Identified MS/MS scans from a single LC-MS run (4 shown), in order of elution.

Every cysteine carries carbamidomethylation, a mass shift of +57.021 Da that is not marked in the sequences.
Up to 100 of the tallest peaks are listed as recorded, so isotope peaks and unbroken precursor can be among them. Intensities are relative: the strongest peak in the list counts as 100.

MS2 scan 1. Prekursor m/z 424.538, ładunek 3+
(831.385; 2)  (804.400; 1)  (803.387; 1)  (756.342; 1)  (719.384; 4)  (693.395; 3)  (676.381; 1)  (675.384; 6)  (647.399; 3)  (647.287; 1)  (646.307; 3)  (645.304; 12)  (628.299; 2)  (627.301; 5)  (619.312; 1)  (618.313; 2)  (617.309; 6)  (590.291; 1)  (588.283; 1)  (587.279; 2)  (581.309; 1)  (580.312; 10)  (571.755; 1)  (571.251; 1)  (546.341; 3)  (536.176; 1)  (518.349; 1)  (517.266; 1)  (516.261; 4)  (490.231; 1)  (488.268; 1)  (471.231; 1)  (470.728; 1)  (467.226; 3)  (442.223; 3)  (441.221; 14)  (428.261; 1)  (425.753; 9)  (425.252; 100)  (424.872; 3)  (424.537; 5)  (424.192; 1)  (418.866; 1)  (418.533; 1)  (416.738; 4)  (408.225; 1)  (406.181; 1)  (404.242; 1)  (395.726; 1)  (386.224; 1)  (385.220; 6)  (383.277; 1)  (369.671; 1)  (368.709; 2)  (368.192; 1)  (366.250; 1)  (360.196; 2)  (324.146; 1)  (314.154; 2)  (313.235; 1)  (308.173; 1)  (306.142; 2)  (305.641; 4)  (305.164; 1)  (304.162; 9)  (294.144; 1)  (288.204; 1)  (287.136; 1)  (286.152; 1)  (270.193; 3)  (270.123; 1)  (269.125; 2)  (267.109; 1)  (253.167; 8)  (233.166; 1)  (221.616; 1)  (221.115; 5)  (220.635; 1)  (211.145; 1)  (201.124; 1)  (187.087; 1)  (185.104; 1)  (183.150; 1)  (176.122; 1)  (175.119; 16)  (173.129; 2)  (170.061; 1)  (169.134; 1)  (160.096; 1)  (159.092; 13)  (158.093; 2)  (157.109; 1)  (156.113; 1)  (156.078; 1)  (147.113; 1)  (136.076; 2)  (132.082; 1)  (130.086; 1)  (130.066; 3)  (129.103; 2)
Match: IRDMQ(deam)WHQ(deam)R [confident, 99%]
Theoretical neutral mass: 1270.5877 Da | Explained intensity: 44% | Protein: Beta-crystallin B2 (CRYBB2, P43320) | Precursor neutral mass: 1270.592 Da
Annotation: 175.119 is y1 +R | 304.162 is y2 +Q(deam) | 441.221 is y3 +H | 221.115 is y3++ | 627.301 is y4 +W | 314.154 is y4++ | 756.342 is y5 +Q(deam) | 270.193 is b2 +IR | 385.220 is b3 +D | 516.261 is b4 +M | 645.304 is b5 +Q(deam) | 831.385 is b6 +W | 157.109 is y1-H2O | 158.093 is y1-NH3 | 286.152 is y2-H2O | 287.136 is y2-NH3 | 305.641 is y4-NH3++ | 571.251 is y8-NH3++ | 253.167 is b2-NH3 | 368.192 is b3-NH3 | 488.268 is a4 | 617.309 is a5 | 803.387 is a6 | 418.533 is precursor-H2O+++ | 424.537 is precursor+++ | 267.109 is int. HQ(deam) | 324.146 is int. WH | 159.092 is immonium W | 160.096 is immonium W 13C | 176.122 is y1 13C | 221.616 is y3++ 13C | 305.164 is y2 13C | 306.142 is y4-NH3++ 13C | 386.224 is b3 13C | 418.866 is precursor-H2O+++ 13C | 424.872 is precursor+++ 13C | 442.223 is y3 13C | 517.266 is b4 13C | 571.755 is y8-NH3++ 13C | 618.313 is a5 13C | 619.312 is a5 13C2 | 628.299 is y4 13C | 646.307 is b5 13C

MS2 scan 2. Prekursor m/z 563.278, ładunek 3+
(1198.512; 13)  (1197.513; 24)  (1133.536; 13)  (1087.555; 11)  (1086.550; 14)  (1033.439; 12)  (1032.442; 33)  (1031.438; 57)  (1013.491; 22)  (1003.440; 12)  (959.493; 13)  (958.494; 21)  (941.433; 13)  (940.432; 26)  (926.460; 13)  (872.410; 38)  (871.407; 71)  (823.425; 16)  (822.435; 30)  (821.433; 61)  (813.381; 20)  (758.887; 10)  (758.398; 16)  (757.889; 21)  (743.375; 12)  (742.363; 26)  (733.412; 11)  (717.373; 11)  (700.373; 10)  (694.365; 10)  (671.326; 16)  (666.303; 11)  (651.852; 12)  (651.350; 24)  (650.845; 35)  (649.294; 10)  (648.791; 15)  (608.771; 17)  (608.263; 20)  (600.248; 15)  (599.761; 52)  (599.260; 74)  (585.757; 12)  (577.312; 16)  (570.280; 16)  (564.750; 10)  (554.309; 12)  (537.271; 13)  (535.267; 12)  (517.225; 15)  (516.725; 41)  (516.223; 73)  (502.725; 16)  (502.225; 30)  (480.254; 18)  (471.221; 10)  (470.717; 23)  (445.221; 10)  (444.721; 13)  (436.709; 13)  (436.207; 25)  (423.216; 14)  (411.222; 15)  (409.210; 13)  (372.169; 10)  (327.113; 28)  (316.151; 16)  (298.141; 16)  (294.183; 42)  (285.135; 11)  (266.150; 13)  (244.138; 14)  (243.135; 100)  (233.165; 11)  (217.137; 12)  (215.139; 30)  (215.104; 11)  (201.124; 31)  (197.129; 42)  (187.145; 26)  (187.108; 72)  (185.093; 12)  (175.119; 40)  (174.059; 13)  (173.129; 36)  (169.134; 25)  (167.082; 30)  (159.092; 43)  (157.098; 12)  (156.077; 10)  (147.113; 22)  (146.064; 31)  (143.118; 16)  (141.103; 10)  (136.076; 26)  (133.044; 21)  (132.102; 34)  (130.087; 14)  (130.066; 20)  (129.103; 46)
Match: RHEFTAECPSVLEL [confident, 99%]
Theoretical neutral mass: 1686.8036 Da | Explained intensity: 35% | Protein: Beta-crystallin A4 (CRYBA4, P53673) | Precursor neutral mass: 1686.812 Da
Annotation: 132.102 is y1 +L | 570.280 is b4 | 671.326 is b5 +T | 742.363 is b6 +A | 871.407 is b7 +E | 436.207 is b7++ | 1031.438 is b8 +C | 516.223 is b8++ | 608.263 is b10++ +PS | 243.135 is y2-H2O | 1197.513 is b10-H2O | 599.260 is b10-H2O++ | 648.791 is b11-H2O++ | 1003.440 is a8 | 133.044 is immonium C(cam) | 244.138 is y2-H2O 13C | 436.709 is b7++ 13C | 516.725 is b8++ 13C | 517.225 is b8++ 13C2 | 599.761 is b10-H2O++ 13C | 649.294 is b11-H2O++ 13C | 872.410 is b7 13C | 1032.442 is b8 13C | 1033.439 is b8 13C2 | 1198.512 is b10-H2O 13C

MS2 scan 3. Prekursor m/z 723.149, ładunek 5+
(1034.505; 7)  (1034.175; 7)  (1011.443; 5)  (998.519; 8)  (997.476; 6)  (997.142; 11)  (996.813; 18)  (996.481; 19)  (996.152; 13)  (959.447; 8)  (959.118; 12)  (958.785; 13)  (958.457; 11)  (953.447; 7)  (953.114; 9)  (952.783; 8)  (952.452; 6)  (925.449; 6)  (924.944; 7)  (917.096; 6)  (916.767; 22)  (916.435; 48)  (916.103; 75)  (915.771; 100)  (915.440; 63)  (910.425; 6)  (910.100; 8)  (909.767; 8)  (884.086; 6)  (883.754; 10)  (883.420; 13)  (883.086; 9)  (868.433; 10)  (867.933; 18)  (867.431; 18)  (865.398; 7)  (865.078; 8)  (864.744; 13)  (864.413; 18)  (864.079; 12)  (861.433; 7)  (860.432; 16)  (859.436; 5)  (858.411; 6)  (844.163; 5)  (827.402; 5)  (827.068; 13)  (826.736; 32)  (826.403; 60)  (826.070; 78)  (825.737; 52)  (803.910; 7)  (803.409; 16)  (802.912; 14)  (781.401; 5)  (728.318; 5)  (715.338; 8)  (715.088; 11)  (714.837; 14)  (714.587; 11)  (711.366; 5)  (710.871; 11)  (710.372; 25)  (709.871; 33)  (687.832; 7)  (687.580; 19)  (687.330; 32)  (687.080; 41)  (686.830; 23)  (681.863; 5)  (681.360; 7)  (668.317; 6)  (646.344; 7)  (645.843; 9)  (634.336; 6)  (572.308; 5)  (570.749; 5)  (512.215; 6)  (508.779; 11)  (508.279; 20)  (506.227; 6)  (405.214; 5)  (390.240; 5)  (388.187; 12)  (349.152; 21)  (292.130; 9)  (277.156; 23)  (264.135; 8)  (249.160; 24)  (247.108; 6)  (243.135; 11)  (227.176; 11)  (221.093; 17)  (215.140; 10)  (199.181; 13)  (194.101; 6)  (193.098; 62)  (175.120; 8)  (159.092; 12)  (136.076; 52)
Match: GYQYLLEPGDFRHWN(deam)EWGAFQPQMQSLRR selected as M+1 [fairly confident, 90%]
Theoretical neutral mass: 3609.7000 Da | Explained intensity: 75% | Protein: Beta-crystallin B1 (CRYBB1, P53674) | Precursor neutral mass: 3610.709 Da (M+1 peak)
Annotation: 175.120 is y1 +R | 508.279 is y8++ | 572.308 is y9++ +Q | 645.843 is y10++ +F | 681.360 is y11++ +A | 709.871 is y12++ +G | 802.912 is y13++ +W | 924.944 is y15++ +N(deam)E | 825.737 is y19+++ | 864.079 is y20+++ +D | 883.086 is y21+++ +G | 915.440 is y22+++ +P | 958.457 is y23+++ +E | 996.152 is y24+++ +L | 221.093 is b2 +GY | 349.152 is b3 +Q | 512.215 is b4 +Y | 867.431 is b7 +LLE | 998.519 is y8-NH3 | 193.098 is a2 | 199.181 is int. LL-CO | 215.140 is int. LE-CO | 227.176 is int. LL | 243.135 is int. LE | 249.160 is int. YL-CO | 264.135 is int. YQ-CO | 277.156 is int. YL | 292.130 is int. YQ | 390.240 is int. YLL | 405.214 is int. QYL | 136.076 is immonium Y | 159.092 is immonium W | 194.101 is a2 13C | 508.779 is y8++ 13C | 646.344 is y10++ 13C | 681.863 is y11++ 13C | 710.372 is y12++ 13C | 710.871 is y12++ 13C2 | 711.366 is y12++ 13C3 | 803.409 is y13++ 13C | 803.910 is y13++ 13C2 | 826.070 is y19+++ 13C | 826.403 is y19+++ 13C2 | 826.736 is y19+++ 13C3 | 864.413 is y20+++ 13C | 864.744 is y20+++ 13C2 | 865.078 is y20+++ 13C3 | 868.433 is b7 13C | 883.420 is y21+++ 13C | 883.754 is y21+++ 13C2 | 884.086 is y21+++ 13C3 | 915.771 is y22+++ 13C | 916.103 is y22+++ 13C2 | 916.435 is y22+++ 13C3 | 925.449 is y15++ 13C | 958.785 is y23+++ 13C | 959.118 is y23+++ 13C2 | 959.447 is y23+++ 13C3 | 996.481 is y24+++ 13C | 996.813 is y24+++ 13C2 | 997.142 is y24+++ 13C3

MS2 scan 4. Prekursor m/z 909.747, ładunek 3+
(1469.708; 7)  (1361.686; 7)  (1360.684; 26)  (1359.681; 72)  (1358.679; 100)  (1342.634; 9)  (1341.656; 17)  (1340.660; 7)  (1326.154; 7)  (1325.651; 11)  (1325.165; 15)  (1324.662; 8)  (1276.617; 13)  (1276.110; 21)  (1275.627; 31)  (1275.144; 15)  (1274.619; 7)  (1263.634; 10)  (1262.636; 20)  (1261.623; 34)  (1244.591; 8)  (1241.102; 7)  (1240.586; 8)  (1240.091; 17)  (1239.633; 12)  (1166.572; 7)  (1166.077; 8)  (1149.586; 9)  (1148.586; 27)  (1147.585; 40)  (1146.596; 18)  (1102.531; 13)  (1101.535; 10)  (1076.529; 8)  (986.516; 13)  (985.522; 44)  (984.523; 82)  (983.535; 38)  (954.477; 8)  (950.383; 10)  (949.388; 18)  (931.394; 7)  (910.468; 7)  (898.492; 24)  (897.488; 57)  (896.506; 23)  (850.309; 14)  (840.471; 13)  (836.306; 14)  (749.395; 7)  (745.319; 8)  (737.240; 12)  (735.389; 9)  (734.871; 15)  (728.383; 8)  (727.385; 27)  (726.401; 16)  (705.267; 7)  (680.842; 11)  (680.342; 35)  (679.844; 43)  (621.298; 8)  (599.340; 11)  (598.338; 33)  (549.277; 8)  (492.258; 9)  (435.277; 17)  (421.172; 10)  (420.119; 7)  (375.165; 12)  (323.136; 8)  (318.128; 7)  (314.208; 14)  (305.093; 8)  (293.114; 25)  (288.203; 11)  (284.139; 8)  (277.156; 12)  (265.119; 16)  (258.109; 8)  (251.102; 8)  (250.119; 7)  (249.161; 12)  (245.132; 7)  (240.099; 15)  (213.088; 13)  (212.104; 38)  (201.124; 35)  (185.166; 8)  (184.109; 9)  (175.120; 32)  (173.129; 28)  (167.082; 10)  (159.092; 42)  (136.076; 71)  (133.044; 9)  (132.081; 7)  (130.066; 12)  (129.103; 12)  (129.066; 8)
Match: VDSGCWMLYEQPNYSGLQ(deam)YFLR [fairly confident, 85%]; alternatively VDSGCWMLYEQPN(deam)YSGLQYFLR [doubtful, 15%]
Theoretical neutral mass: 2726.2145 Da | Explained intensity: 68% | Protein: Gamma-crystallin D (CRYGD, P07320) | Precursor neutral mass: 2726.219 Da
Annotation (first sequence): 175.120 is y1 +R | 288.203 is y2 +L | 435.277 is y3 +F | 598.338 is y4 +Y | 727.385 is y5 +Q(deam) | 840.471 is y6 +L | 897.488 is y7 +G | 984.523 is y8 +S | 1147.585 is y9 +Y | 1261.623 is y10 +N | 1358.679 is y11 +P | 679.844 is y11++ | 705.267 is b6 | 836.306 is b7 +M | 949.388 is b8 +L | 1244.591 is y10-NH3 | 1340.660 is y11-H2O | 1341.656 is y11-NH3 | 1469.708 is y12-NH3 | 734.871 is y12-H2O++ | 931.394 is b8-H2O | 184.109 is int. PN-CO | 212.104 is int. PN | 240.099 is int. EQ-H2O | 245.132 is int. ML | 249.161 is int. LY-CO | 251.102 is int. YS | 258.109 is int. EQ | 265.119 is int. YE-CO | 277.156 is int. LY | 293.114 is int. YE | 305.093 is int. SGC | 318.128 is int. WM | 375.165 is int. PNY | 420.119 is int. DSGC | 421.172 is int. YEQ | 133.044 is immonium C(cam) | 136.076 is immonium Y | 159.092 is immonium W | 599.340 is y4 13C | 680.342 is y11++ 13C | 680.842 is y11++ 13C2 | 728.383 is y5 13C | 898.492 is y7 13C | 985.522 is y8 13C | 986.516 is y8 13C2 | 1148.586 is y9 13C | 1149.586 is y9 13C2 | 1262.636 is y10 13C | 1263.634 is y10 13C2 | 1359.681 is y11 13C | 1360.684 is y11 13C2 | 1361.686 is y11 13C3

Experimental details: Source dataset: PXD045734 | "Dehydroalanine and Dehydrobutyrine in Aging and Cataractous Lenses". Biological source: Homo sapiens. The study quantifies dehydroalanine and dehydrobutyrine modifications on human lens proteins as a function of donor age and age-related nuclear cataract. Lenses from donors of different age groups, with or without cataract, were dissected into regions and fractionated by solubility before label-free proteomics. Lens regions homogenized and split into water-soluble, urea-soluble and urea-insoluble fractions; reduced, alkylated, trypsin-digested, STAGE-tip cleaned; nanoLC C18 90-min gradient, Q Exactive Plus, data-dependent HCD MS/MS. Experimental condition: material: lens fiber cells; extract: urea-insoluble fraction; lens region: inner nucleus. The digestion used trypsin. The peptide ions were fragmented by HCD.